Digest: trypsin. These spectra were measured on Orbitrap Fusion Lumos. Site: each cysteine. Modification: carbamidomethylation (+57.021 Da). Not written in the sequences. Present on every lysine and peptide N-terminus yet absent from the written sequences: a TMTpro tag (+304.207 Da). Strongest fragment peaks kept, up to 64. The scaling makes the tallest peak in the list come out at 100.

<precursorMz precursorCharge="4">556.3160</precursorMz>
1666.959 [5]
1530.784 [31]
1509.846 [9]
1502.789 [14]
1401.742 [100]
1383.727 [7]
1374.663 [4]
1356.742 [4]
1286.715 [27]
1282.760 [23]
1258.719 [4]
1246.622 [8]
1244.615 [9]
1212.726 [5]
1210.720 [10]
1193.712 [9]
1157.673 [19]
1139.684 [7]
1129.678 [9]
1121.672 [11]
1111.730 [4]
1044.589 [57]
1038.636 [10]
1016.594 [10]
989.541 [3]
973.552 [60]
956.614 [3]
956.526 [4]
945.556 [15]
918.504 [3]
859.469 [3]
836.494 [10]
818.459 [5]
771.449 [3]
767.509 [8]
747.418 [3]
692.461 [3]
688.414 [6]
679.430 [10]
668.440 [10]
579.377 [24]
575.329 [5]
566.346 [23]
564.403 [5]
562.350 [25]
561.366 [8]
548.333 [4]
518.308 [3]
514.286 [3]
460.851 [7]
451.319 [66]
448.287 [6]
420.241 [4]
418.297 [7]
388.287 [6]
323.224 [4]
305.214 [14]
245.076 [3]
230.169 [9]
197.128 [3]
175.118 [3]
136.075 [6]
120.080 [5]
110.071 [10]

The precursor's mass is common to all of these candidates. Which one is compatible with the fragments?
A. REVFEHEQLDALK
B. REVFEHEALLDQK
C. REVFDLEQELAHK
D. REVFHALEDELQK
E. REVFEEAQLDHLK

Candidate D. Matching b and y ions: 3 for A, 3 for B, 2 for C, 10 for D and 3 for E.

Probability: 0.99
Fragment annotation: b_9 (1401.742), y_1 (451.319), b_5 (973.552), b_6 (1044.589), b_10 (1530.784), b_8 (1286.715), y_2-NH3 (562.350), y_2 (579.377), b_7 (1157.673), a_5 (945.556), a_10 (1502.789), cleaved tag (305.214), a_6 (1016.594), b_4 (836.494), immonium H (110.071), a_7 (1129.678), y_2-H2O (561.366), b_9-H2O (1383.727), immonium F (120.080), a_8 (1258.719), b_5-NH3 (956.526), internal ED (245.076), y_3 (692.461), b_6-NH3(2+) (514.286)